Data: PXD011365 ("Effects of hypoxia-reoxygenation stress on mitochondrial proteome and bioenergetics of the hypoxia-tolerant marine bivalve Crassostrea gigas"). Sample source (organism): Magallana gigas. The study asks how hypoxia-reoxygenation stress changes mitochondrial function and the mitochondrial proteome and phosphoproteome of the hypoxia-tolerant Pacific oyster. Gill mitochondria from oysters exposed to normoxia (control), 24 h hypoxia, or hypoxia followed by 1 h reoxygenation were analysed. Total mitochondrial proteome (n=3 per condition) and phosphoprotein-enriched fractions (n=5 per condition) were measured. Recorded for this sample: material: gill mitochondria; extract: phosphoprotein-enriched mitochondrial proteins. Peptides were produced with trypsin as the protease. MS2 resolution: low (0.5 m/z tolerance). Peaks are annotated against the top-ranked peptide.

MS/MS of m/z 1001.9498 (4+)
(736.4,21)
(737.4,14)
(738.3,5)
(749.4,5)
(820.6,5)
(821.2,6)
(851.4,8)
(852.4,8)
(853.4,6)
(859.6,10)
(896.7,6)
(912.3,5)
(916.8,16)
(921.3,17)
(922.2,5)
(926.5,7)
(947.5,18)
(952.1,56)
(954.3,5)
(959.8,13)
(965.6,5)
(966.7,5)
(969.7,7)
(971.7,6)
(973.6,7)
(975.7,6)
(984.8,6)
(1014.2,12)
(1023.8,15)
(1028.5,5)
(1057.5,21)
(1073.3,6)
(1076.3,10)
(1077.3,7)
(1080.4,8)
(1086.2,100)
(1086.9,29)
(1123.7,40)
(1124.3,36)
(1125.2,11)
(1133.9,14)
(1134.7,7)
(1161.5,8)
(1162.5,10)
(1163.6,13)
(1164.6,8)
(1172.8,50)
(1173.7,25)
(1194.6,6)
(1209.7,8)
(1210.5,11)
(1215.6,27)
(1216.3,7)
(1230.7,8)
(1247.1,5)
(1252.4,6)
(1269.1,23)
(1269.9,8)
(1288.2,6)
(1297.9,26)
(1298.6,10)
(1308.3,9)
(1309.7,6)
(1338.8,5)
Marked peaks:
b6	749.4
b8-H2O	947.5
y24³⁺	959.8
y16-H2O²⁺ or y25³⁺	1014.2
y8	1028.5
y27³⁺	1086.2
y28³⁺	1123.7
b20-H2O²⁺	1163.6
b20²⁺ or y29³⁺	1172.8
y21²⁺	1288.2
y32³⁺	1297.9
First choice: ISC(+57.02)QFLSEYEGDDGDENEVRDKFEIEQFSVYQK picked at isotope +1
Probability: 75%
Could also be: ISC(+57.02)QFLSEYEGDDGDEN(+0.98)EVRDKFEIEQFSVYQK - 5%